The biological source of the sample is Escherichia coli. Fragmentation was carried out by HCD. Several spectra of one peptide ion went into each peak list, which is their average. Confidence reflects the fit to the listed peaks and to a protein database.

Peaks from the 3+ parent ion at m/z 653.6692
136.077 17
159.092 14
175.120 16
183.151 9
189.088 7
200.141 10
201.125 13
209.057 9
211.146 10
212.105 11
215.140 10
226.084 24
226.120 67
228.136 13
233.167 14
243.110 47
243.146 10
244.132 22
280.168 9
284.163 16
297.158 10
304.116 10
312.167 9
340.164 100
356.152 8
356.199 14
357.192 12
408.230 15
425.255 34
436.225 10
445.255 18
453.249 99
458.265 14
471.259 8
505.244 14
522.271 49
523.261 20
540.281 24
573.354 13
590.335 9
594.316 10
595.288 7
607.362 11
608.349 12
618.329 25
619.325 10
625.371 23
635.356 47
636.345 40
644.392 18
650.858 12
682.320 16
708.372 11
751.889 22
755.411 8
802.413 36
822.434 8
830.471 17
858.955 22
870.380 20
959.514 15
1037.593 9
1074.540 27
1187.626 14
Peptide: NQLTSDLLDEWAKGNVR
Confidence: 99%
Lower-ranked matches: none
Molecular formula: C84H135N25O29; Explained intensity: 29%; Source protein: Beta-barrel assembly-enhancing protease (bepA, P66948); Location: 290-306; Order taken from the database: N1-Q2, G14-V16
Annotation: immonium W (159.092) | y1+ (175.120) | b2-NH3+ (226.084) | b2+ (243.110) | int. TSD (304.116) | b3+ (356.199) | y4+ (445.255) | y8-H2O++ (471.259) | y5+ (573.354) | y10++ (594.316) | y6+ (644.392) | y11++ (650.858) | y12++ (708.372) | y13++ (751.889) | y14++ (802.413) | y7+ (830.471) | y15++ (858.955) | y8+ (959.514) | y9+ (1074.540) | y10+ (1187.626)